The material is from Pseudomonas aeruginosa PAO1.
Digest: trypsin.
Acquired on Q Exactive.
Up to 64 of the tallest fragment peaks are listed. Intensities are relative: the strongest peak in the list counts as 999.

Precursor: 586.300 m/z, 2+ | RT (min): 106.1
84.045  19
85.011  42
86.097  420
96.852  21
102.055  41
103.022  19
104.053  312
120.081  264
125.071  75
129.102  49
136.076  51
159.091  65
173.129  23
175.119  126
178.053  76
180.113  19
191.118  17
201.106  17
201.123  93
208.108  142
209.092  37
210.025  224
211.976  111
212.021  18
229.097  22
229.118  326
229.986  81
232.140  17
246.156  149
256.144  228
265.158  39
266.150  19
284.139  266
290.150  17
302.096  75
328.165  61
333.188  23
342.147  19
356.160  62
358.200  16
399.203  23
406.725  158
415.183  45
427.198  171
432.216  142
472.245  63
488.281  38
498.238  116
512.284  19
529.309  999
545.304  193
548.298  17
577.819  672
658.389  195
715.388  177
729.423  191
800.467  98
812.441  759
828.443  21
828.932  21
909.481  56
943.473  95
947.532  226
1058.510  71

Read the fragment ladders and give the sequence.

Neutral mass 1170.585 Da (precursor m/z 586.300, 2+).

From a start of water plus a proton (19.018), the y ions read from the C-terminal end:
y1 175.119: +156.101 = R
y2 232.140: +57.021 = G
y3 333.188: +101.048 = T
y5 529.309: +196.121 = a gap, perhaps P + V
y6 715.388: +186.079 = W
y7 812.441: +97.053 = P
y8 943.473: +131.032 = M
y9 1058.510: +115.037 = D
From the last y ion up to MH+: 113.08 = L/I

These steps get as far as LDMPW(196.121 Da)TGR, leaving the gaps open. L = Leu or Ile.

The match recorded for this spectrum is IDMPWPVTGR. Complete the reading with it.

PV accounts for the 196.121 gap (calc. 196.121).
Calculated mass 1170.586 Da; observed 1170.585 Da.

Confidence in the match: 99%
Interpreted peaks: 86.097 [imm L/I]; 104.053 [imm M]; 159.091 [imm W]; 175.119 [y1]; 201.123 [a2]; 229.118 [b2]; 232.140 [y2]; 256.144 [internal PW-CO]; 265.158 [y5++]; 284.139 [internal PW]; 333.188 [y3]; 342.147 [b3-H2O]; 358.200 [y6++]; 406.725 [y7++]; 415.183 [internal MPW]; 472.245 [y8++]; 512.284 [y5-NH3]; 529.309 [y5]; 715.388 [y6]; 812.441 [y7]; 943.473 [y8]; 1058.510 [y9]
Apparently also in the isolation window: QPFAALLGEAR [z=2] - 246.156 [y2]; 432.216 [y4]; 545.304 [y5]; 658.389 [y6]; 729.423 [y7]; 800.467 [y8]; 947.532 [y9]